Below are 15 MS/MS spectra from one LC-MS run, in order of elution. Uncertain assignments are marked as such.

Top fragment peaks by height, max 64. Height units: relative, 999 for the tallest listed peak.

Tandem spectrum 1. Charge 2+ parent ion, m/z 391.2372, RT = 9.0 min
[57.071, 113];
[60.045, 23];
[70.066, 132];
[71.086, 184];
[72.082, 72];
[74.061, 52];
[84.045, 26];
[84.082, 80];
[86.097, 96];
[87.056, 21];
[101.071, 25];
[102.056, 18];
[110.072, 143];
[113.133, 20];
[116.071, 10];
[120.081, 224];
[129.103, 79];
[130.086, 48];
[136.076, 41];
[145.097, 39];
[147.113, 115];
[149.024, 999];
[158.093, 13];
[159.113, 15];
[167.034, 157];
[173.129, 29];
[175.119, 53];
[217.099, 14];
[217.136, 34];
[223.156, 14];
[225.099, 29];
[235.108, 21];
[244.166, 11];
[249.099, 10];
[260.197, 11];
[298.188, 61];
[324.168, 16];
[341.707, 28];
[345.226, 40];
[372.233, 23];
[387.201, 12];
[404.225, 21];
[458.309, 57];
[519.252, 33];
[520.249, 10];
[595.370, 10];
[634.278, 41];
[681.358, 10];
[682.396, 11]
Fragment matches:
* 60.045 = immonium S
* 72.082 = immonium V
* 86.097 = immonium L/I
* 110.072 = immonium H
* 158.093 = y1-NH3
* 159.113 = a2
* 175.119 = y1
* 298.188 = y5++
* 324.168 = b3
* 341.707 = y6++
* 345.226 = y3
* 458.309 = y4
* 595.370 = y5
* 682.396 = y6
Putative peptide: VSHIVAR (very likely, 85%); alternatively another sequence or form (long shot, 15%)
Modified residues: none
Share of listed intensity explained: 19%
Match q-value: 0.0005
Peptide ends: one end was not made by the enzyme

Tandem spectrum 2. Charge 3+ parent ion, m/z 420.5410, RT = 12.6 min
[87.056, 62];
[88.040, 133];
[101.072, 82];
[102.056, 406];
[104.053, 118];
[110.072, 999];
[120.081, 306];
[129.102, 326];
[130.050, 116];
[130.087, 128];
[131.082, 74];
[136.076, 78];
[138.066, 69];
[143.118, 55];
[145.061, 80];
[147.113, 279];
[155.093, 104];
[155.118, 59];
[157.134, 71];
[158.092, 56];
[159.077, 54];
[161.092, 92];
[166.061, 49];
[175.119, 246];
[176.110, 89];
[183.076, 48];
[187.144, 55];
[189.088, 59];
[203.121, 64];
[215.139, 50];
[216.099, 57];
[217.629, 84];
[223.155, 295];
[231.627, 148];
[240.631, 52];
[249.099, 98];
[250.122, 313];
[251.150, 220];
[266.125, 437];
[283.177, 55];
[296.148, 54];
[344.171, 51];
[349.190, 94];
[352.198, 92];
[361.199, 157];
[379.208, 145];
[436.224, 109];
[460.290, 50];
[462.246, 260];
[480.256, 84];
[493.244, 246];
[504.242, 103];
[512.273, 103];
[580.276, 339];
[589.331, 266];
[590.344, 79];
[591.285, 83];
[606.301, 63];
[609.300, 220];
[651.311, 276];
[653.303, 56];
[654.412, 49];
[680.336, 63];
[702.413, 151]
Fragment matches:
* 101.072 = immonium Q
* 102.056 = immonium E
* 110.072 = immonium H
* 129.102 = y1-H2O
* 130.087 = y1-NH3
* 131.082 = AS-CO internal
* 145.061 = SG internal
* 147.113 = y1
* 159.077 = AS internal
* 187.144 = LT-CO internal
* 215.139 = LT internal
* 216.099 = ASG internal
* 231.627 = b4-H2O++
* 240.631 = b4++
* 249.099 = b2-NH3
* 250.122 = y2
* 266.125 = b2
* 296.148 = b5-H2O++
* 349.190 = y3
* 361.199 = b3-H2O
* 379.208 = b3
* 436.224 = y4
* 462.246 = b4-H2O
* 480.256 = b4
* 493.244 = y5
* 580.276 = y6
* 591.285 = b5-H2O
* 609.300 = b5
* 651.311 = y7
* 680.336 = b6
Putative peptide: HQLTEASGSVCK (near certain, 99%)
Modified residues: none
Share of listed intensity explained: 62%
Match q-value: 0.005

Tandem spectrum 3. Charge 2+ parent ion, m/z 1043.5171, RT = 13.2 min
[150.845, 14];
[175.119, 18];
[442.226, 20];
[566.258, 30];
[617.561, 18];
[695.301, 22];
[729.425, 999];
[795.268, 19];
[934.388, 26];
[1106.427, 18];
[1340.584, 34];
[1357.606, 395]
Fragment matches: no ion series assigned
Putative peptide: no confident match

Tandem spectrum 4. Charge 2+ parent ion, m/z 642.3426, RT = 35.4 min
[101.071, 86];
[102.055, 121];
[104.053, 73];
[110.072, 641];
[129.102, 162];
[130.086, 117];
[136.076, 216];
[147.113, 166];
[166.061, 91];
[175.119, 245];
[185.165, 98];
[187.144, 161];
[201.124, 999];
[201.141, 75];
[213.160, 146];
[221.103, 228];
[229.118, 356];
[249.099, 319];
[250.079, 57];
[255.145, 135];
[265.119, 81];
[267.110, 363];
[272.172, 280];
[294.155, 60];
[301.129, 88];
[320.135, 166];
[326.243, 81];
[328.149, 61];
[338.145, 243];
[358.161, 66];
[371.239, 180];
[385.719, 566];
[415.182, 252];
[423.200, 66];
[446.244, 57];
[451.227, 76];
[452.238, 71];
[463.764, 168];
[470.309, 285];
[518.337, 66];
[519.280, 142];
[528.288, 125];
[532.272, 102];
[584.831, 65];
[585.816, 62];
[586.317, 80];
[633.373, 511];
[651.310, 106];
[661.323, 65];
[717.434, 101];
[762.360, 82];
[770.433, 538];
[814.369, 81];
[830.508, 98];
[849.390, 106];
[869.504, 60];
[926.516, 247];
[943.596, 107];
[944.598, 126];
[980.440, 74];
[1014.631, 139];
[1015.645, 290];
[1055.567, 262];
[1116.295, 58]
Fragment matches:
* 102.055 = immonium E
* 110.072 = immonium H
* 136.076 = immonium Y
* 175.119 = y1
* 201.124 = a2
* 229.118 = b2
* 255.145 = y2-NH3
* 272.172 = y2
* 294.155 = GVH internal
* 301.129 = HY internal
* 358.161 = b3
* 371.239 = y3
* 385.719 = y6++
* 415.182 = b4
* 423.200 = EGVH internal
* 463.764 = y8++
* 470.309 = y4
* 519.280 = y9-H2O++
* 528.288 = y9++
* 584.831 = y10++
* 633.373 = y5
* 651.310 = b6
* 770.433 = y6
* 814.369 = b7
* 869.504 = y7
* 926.516 = y8
* 1055.567 = y9
Putative peptide: DIEGVHYVVPR (near certain, 99%)
Modified residues: none
Share of listed intensity explained: 60%
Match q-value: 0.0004
Peptide ends: one end was not made by the enzyme

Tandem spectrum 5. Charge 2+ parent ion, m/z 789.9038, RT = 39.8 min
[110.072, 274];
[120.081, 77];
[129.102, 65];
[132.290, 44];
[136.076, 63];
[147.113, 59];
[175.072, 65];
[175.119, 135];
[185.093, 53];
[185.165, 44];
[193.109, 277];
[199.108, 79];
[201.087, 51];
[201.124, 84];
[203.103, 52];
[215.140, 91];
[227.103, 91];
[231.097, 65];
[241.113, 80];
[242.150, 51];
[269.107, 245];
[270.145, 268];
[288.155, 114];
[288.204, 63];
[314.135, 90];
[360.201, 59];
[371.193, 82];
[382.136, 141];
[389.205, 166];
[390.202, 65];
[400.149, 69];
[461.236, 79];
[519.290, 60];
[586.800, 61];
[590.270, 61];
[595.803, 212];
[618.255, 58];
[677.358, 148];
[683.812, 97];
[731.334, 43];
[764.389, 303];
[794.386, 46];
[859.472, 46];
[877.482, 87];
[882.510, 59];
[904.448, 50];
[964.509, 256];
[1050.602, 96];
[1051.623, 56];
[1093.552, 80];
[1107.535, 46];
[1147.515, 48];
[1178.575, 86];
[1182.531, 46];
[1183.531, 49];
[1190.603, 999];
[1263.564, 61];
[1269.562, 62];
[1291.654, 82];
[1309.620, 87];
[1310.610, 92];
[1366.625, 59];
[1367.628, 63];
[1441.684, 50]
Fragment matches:
* 175.072 = b2
* 175.119 = y1
* 199.108 = TP internal
* 201.124 = SL internal
* 215.140 = LT internal
* 227.103 = PE internal
* 270.145 = b3-H2O
* 288.155 = b3
* 314.135 = PES internal
* 371.193 = b4-H2O
* 389.205 = b4
* 519.290 = y5
* 586.800 = y12-H2O++
* 595.803 = y12++
* 677.358 = y7
* 764.389 = y8
* 859.472 = y9-H2O
* 877.482 = y9
* 964.509 = y10
* 1093.552 = y11
* 1190.603 = y12
* 1291.654 = y13
Putative peptide: SSLTPESLSGTGLSSR (near certain, 99%)
Modified residues: none
Share of listed intensity explained: 52%
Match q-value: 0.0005

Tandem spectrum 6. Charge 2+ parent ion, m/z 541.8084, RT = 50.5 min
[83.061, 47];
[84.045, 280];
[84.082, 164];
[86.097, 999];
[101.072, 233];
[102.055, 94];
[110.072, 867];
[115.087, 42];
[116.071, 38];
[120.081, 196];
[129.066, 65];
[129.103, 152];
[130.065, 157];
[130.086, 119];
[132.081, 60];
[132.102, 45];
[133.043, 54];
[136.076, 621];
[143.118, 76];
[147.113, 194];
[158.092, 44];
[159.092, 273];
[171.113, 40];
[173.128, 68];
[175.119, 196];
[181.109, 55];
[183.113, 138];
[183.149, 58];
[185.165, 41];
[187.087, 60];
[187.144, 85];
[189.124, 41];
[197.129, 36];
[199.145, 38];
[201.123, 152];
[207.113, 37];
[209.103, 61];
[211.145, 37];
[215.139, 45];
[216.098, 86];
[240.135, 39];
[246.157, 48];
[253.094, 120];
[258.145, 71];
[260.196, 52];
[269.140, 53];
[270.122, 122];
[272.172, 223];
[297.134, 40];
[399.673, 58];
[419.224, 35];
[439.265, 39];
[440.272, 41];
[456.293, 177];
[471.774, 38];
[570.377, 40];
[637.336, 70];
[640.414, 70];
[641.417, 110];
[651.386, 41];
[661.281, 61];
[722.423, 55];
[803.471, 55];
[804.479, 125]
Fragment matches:
* 84.082 = immonium K-NH3
* 86.097 = immonium L/I
* 110.072 = immonium H
* 129.103 = y1-H2O
* 130.086 = y1-NH3
* 147.113 = y1
* 159.092 = immonium W
* 253.094 = b2
* 260.196 = y2
* 637.336 = b6
Putative peptide: HDSIIAWLK (long shot, 25%); alternatively another sequence or form (likely, 75%)

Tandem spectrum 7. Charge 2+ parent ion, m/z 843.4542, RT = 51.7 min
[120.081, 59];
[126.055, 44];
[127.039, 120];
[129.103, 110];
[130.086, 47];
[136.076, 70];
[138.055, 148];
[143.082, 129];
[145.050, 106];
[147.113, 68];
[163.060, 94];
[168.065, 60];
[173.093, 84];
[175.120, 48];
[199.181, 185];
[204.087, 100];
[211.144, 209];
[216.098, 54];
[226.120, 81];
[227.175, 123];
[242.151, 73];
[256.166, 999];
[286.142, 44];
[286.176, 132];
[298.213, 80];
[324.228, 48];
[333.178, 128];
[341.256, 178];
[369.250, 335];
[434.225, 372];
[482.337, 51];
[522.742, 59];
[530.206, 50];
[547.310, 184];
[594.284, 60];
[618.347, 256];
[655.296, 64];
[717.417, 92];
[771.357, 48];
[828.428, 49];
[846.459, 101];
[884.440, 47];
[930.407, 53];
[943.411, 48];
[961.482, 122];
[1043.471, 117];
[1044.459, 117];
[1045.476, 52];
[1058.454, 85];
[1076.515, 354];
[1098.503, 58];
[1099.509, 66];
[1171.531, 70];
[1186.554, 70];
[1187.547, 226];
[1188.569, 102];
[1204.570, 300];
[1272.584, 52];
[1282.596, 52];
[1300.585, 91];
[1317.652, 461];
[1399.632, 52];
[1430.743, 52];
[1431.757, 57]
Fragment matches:
* 129.103 = y1-H2O
* 130.086 = y1-NH3
* 143.082 = b2
* 147.113 = y1
* 199.181 = LI-CO internal
* 227.175 = LI internal
* 242.151 = LQ internal
* 256.166 = b3
* 286.176 = AIT internal
* 298.213 = ALI internal
* 333.178 = y3
* 341.256 = a4
* 369.250 = b4
* 434.225 = y4
* 482.337 = b5
* 547.310 = y5
* 618.347 = y6
* 717.417 = y7
* 846.459 = y8
* 961.482 = y9
* 1076.515 = y10
* 1186.554 = y11-H2O
* 1187.547 = y11-NH3
* 1204.570 = y11
* 1317.652 = y12
* 1430.743 = y13
* 1431.757 = y13 M+1
Putative peptide: AALILQDDEVAITGEK (near certain, 99%)
Modified residues: none
Share of listed intensity explained: 66%
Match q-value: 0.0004
Peptide ends: one end was not made by the enzyme

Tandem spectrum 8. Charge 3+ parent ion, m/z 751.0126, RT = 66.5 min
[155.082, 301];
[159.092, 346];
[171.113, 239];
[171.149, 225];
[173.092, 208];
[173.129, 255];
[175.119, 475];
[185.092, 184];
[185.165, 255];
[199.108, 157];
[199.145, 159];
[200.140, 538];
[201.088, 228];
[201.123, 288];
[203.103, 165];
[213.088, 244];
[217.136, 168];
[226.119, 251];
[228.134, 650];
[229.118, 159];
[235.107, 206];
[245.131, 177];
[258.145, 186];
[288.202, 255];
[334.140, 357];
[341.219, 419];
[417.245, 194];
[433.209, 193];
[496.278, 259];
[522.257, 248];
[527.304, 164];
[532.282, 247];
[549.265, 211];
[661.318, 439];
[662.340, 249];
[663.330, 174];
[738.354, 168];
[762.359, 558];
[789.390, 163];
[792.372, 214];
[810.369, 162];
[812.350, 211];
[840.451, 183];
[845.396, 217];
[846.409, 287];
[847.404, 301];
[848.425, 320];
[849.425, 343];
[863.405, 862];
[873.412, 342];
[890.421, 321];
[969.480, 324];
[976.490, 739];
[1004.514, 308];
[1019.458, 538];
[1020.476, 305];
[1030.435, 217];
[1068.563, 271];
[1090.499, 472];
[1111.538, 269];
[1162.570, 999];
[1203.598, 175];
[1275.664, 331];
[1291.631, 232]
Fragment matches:
* 175.119 = y1
* 203.103 = a2
* 213.088 = b2-H2O
* 288.202 = y2
* 417.245 = y3
* 661.318 = y5
* 762.359 = y6
* 812.350 = b7-NH3
* 890.421 = y7
* 1019.458 = y8
* 1090.499 = y9
* 1203.598 = y10
Putative peptide: ETENQNLMSIAEQTEDEIR via the M+1 peak (likely, 80%); alternatively ETENQN[+0.9840]LMSIAEQTEDEIR (long shot, 5%); alternatively ETEN[+0.9840]QNLMSIAEQTEDEIR (long shot, 5%)
The extra dalton could be deamidation or an isotope peak.

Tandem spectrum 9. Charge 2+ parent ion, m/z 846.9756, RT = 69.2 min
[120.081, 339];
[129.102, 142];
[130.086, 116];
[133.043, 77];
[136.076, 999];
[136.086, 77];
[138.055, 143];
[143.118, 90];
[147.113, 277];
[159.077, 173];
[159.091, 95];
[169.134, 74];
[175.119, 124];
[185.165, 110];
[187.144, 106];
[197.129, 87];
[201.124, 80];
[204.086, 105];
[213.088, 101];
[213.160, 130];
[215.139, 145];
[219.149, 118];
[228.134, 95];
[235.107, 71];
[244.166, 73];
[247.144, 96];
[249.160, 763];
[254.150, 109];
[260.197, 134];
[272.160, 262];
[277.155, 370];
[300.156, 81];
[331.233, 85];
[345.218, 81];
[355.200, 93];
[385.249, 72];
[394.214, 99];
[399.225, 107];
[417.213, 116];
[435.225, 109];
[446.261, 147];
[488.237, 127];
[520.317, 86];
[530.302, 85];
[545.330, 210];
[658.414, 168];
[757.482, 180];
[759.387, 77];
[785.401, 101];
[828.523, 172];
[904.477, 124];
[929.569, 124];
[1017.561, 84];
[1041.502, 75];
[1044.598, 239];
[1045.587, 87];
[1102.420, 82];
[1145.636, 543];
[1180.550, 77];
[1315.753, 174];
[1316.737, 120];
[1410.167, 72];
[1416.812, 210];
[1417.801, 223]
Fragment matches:
* 129.102 = y1-H2O
* 130.086 = y1-NH3
* 136.076 = immonium Y
* 147.113 = y1
* 159.077 = TG internal
* 185.165 = VI-CO internal
* 187.144 = LT-CO internal
* 197.129 = LT-H2O internal
* 213.160 = VI internal
* 215.139 = LT internal
* 249.160 = a2
* 254.150 = LTG-H2O internal
* 260.197 = y2
* 272.160 = LTG internal
* 277.155 = b2
* 300.156 = DAI internal
* 331.233 = y3
* 399.225 = IVDA internal
* 417.213 = b4-H2O
* 435.225 = b4
* 446.261 = y4
* 530.302 = b5-H2O
* 545.330 = y5
* 658.414 = y6
* 757.482 = y7
* 828.523 = y8
* 929.569 = y9
* 1044.598 = y10
* 1145.636 = y11
* 1315.753 = y13
* 1416.812 = y14
Putative peptide: YLTGLTDTAVIVDAIK (near certain, 99%)
Modified residues: none
Share of listed intensity explained: 66%
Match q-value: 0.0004
Peptide ends: one end was not made by the enzyme

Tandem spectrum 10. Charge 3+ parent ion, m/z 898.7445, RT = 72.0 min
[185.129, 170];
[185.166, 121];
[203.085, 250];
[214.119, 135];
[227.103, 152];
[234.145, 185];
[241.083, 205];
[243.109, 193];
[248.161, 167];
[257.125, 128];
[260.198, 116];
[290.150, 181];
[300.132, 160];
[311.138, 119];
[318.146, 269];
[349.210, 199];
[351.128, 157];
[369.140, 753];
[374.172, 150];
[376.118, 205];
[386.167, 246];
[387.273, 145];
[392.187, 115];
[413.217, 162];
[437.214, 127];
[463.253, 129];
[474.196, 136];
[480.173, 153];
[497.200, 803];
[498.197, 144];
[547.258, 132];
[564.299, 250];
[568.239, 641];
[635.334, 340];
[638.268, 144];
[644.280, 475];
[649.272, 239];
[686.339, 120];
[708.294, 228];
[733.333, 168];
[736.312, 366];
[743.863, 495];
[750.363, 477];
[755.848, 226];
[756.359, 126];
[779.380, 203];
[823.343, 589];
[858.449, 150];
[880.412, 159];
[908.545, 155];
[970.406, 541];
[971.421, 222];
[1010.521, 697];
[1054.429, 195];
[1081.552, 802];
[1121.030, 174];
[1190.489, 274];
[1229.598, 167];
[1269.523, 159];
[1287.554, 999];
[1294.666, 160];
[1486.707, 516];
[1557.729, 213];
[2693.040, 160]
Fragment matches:
* 203.085 = b2
* 214.119 = GGV internal
* 248.161 = y2
* 349.210 = y3
* 376.118 = MED internal
* 463.253 = y4
* 564.299 = y5
* 635.334 = y6
* 733.333 = y7-NH3
* 750.363 = y7
* 880.412 = y8-NH3
* 1010.521 = y9
* 1081.552 = y10
* 1294.666 = y13
Putative peptide: AMEDMADYLNSGTGGVAIFDATNTTK via the M+1 peak (very likely, 90%)
Modified residues: none
Share of listed intensity explained: 24%
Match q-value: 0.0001

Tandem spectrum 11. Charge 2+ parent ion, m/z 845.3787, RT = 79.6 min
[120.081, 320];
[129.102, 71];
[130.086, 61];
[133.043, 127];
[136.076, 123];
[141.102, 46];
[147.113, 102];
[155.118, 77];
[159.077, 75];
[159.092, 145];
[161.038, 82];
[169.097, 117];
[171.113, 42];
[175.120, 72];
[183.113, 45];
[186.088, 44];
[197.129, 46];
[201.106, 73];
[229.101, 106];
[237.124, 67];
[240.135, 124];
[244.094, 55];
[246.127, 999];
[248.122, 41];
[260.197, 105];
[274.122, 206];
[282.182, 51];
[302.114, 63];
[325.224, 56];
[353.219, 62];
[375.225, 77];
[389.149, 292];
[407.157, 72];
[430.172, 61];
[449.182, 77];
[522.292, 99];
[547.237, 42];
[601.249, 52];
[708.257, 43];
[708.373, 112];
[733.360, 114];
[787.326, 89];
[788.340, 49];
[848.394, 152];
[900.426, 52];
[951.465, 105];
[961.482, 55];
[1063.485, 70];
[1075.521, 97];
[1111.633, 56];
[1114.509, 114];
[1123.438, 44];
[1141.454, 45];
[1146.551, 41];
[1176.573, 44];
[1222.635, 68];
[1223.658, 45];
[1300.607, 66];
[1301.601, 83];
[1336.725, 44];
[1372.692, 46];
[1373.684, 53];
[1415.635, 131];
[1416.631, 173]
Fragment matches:
* 120.081 = immonium F
* 129.102 = y1-H2O
* 130.086 = y1-NH3
* 133.043 = a1
* 136.076 = immonium Y
* 147.113 = y1
* 159.092 = immonium W
* 244.094 = NE internal
* 246.127 = a2
* 260.197 = y2
* 274.122 = b2
* 302.114 = DW internal
* 375.225 = y3
* 389.149 = b3
* 407.157 = YNE internal
* 430.172 = NEW internal
* 449.182 = WFD internal
* 522.292 = y4
* 708.373 = y5
* 951.465 = y7
* 1114.509 = y8
* 1300.607 = y9
* 1301.601 = y9 M+1
* 1415.635 = y10
* 1416.631 = y10 M+1
Putative peptide: C[+57.0215]IDWYNEWFDIK via the M+1 peak (near certain, 99%)
Modified residues: carbamidomethylation on C1
Share of listed intensity explained: 60%
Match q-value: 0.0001

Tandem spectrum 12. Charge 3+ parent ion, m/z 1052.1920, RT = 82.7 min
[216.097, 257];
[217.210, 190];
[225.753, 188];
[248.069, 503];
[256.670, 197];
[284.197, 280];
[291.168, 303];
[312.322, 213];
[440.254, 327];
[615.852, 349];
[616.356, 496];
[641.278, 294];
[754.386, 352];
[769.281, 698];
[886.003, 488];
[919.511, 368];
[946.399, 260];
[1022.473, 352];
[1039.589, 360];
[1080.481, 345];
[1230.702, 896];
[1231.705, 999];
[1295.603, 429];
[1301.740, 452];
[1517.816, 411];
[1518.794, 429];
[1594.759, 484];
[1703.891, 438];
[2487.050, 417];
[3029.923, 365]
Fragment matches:
* 248.069 = b2
* 291.168 = y3
* 440.254 = PTIQ internal
* 615.852 = y12++
* 616.356 = y12++ M+1
* 769.281 = b7
* 919.511 = y9
* 1080.481 = b10
* 1230.702 = y12
* 1231.705 = y12 M+1
* 1301.740 = y13
* 1517.816 = y15
* 1703.891 = y16
Putative peptide: SC[+57.0215]YDSGVLPTIQQWSEAPTLTETIALGSK via the M+2 peak (very likely, 90%)
Modified residues: carbamidomethylation on C2
Share of listed intensity explained: 54%
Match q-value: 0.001

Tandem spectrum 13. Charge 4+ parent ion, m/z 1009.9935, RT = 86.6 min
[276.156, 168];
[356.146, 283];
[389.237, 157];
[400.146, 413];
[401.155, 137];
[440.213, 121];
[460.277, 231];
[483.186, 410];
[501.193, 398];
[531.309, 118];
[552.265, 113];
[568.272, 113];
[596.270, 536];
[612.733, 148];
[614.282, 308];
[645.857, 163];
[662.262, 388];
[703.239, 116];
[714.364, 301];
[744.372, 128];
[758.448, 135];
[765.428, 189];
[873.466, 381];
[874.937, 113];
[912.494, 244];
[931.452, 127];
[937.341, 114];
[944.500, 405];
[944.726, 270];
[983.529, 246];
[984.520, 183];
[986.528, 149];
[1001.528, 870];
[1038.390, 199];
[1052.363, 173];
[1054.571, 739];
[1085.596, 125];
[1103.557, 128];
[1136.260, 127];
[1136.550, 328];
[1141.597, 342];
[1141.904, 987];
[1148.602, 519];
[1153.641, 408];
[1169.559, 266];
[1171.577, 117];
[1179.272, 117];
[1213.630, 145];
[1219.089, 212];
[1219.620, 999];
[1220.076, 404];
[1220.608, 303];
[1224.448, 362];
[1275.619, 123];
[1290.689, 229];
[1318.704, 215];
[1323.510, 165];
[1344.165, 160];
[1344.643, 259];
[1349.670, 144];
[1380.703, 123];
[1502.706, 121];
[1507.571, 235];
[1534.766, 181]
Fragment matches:
* 356.146 = PEE internal
* 400.146 = b3
* 483.186 = b4-H2O
* 501.193 = b4
* 552.265 = PEEPV internal
* 596.270 = b5-H2O
* 614.282 = b5
* 645.857 = y11++
* 765.428 = y6
* 874.937 = y15++
* 912.494 = y7
* 983.529 = y8
* 1054.571 = y9
* 1153.641 = y10
* 1169.559 = y20++
* 1179.272 = y31+++
* 1219.089 = y21++
* 1275.619 = y22++
* 1290.689 = y11
* 1344.165 = y23++
* 1349.670 = b12
Putative peptide: MMHTIPEEPVLAHIVSQMENESNQHVAAFTYNVLR via the M+1 peak (likely, 70%); alternatively MMHTIPEEPVLAHIVSQMEN[+0.9840]ESNQHVAAFTYNVLR (long shot, 10%); alternatively another sequence or form (long shot, 20%)

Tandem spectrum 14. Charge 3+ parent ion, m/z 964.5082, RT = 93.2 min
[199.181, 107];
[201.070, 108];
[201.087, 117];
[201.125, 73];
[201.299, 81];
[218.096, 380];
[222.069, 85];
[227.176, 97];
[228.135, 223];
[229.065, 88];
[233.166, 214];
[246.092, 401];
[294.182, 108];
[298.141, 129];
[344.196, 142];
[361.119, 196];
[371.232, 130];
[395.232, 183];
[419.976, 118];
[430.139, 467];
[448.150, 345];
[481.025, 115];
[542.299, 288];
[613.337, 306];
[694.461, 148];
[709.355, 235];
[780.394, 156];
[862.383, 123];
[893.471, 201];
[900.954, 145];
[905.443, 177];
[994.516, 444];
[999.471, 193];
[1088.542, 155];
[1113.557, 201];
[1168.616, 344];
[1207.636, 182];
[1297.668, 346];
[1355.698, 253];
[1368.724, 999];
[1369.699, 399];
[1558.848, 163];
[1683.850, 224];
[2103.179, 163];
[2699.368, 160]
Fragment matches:
* 199.181 = a2
* 201.125 = y2-NH3
* 227.176 = b2
* 228.135 = LGG internal
* 344.196 = PVF internal
* 709.355 = y6
* 780.394 = y7
* 893.471 = y8
* 994.516 = y9
* 1113.557 = b11
* 1168.616 = y21++
* 1207.636 = y11
* 1683.850 = b16
Putative peptide: ILGGDVNMLAEINPVFNVTIASEQFAK via the M+1 peak (very likely, 85%); alternatively another sequence or form (long shot, 15%)
Modified residues: none
Share of listed intensity explained: 27%
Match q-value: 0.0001

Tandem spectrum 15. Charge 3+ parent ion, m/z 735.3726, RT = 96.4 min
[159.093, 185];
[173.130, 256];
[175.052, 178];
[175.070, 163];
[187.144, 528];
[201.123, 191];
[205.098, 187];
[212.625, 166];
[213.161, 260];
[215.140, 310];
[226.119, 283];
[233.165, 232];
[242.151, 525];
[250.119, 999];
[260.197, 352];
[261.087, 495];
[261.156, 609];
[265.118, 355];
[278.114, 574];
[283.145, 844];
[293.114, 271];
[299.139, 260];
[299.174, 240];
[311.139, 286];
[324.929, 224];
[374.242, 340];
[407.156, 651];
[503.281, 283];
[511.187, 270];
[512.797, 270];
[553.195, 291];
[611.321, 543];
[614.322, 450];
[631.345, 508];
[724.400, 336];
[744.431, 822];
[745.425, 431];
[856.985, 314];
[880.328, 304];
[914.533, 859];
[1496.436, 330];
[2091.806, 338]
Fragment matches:
* 173.130 = SL-CO internal
* 201.123 = SL internal
* 242.151 = LQ internal
* 250.119 = a2
* 261.087 = b2-NH3
* 261.156 = y2
* 265.118 = YE-CO internal
* 278.114 = b2
* 293.114 = YE internal
* 299.174 = LQG internal
* 374.242 = y3
* 407.156 = b3
* 503.281 = y4
* 512.797 = y9-H2O++
* 553.195 = b4-NH3
* 614.322 = y5-NH3
* 631.345 = y5
* 744.431 = y6
* 914.533 = y8
Putative peptide: NYEYYDSLLQGIIQELNK via the M+1 peak (very likely, 90%)
Modified residues: none
Share of listed intensity explained: 55%
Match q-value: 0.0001

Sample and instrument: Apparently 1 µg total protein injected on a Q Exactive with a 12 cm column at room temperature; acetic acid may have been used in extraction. Digested with trypsin. Fragmentation technique: HCD.